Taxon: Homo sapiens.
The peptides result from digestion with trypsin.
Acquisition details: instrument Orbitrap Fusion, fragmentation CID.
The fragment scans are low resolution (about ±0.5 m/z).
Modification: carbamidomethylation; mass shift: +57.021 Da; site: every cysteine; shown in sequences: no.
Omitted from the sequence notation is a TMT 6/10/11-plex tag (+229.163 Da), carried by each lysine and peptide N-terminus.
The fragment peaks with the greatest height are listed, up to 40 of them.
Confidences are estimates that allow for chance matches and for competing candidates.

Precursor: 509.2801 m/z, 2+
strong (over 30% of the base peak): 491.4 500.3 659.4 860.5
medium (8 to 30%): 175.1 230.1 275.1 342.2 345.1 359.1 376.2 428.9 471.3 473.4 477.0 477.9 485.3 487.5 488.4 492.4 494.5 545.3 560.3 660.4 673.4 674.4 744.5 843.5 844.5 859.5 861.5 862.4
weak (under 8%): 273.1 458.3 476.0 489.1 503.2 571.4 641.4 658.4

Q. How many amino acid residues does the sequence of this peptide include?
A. Number of residues: 7.

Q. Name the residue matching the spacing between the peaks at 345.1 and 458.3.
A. The residue mass of leucine or isoleucine (L/I) is 113.1, which matches the gap of 113.2.

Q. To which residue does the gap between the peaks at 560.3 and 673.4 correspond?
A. The observed gap, 113.1, agrees with the residue mass of leucine or isoleucine (L/I), 113.1.

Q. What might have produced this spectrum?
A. DLSNPSR
Probability: 0.98

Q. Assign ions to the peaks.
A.
175.1 y1 +R
359.1 y3 +PS
560.3 y5 +SN
673.4 y6 +L
345.1 b1 +D
458.3 b2 +L
545.3 b3 +S
659.4 b4 +N
843.5 b6 +PS
342.2 y3-NH3
641.4 b4-H2O
500.3 precursor-H2O 2+
660.4 b4 isotope
674.4 y6 isotope
844.5 b6 isotope